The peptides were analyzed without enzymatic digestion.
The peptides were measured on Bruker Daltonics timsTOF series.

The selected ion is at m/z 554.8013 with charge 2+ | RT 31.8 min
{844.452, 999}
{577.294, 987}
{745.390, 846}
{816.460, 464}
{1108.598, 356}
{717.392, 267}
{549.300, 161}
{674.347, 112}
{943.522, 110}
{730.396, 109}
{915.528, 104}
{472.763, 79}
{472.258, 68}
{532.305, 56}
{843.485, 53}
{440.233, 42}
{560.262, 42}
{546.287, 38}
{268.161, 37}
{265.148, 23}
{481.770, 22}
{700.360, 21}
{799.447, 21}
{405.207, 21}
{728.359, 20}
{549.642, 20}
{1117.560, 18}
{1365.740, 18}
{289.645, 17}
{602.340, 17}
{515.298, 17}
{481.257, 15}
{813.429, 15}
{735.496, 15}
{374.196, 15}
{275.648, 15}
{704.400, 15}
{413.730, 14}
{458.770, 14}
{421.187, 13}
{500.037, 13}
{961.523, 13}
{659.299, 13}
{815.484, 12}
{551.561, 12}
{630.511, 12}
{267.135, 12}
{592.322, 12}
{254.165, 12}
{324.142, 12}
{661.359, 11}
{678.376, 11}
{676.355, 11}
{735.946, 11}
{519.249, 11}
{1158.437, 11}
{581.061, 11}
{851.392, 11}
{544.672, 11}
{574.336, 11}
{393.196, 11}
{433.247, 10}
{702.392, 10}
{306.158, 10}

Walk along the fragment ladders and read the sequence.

Precursor m/z 554.8013 at 2+ works out to 1107.588 Da neutral mass.

b fragments, read from the N-terminus, starting with one proton (1.007):
b2 254.165: +253.158 = tentatively P + R, order unknown
b3 440.233: +186.068 = W
b4 577.294: +137.061 = H
b5 674.347: +97.053 = P
b6 745.390: +71.043 = A
b7 844.452: +99.062 = V
b8 943.522: +99.070 = V
How far from the last b ion to MH+ minus water? 147.06 = F

Combined: <gap 253.158>WHPAVVF. These steps give only the mass of each gap.

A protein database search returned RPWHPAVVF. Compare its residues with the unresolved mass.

Gap 253.158 -> RP (253.154)
Whole peptide: calculated 1107.598 Da, measured 1107.588.

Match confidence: 99%
Explained peaks: b2 = 254.165, y2 = 265.148, internal PAV = 268.161, internal HPA = 306.158, internal WH = 324.142, b7-H2O^2 = 413.730, b3 = 440.233, b8^2 = 472.258, b8^2 iso1 = 472.763, y5 = 532.305, p-NH3^2 = 546.287, a4 = 549.300, b4-NH3 = 560.262, b4 = 577.294, b5 = 674.347, a6 = 717.392, b6-NH3 = 728.359, b6 = 745.390, a7 = 816.460, b7 = 844.452, a8 = 915.528, b8 = 943.522, p = 1108.598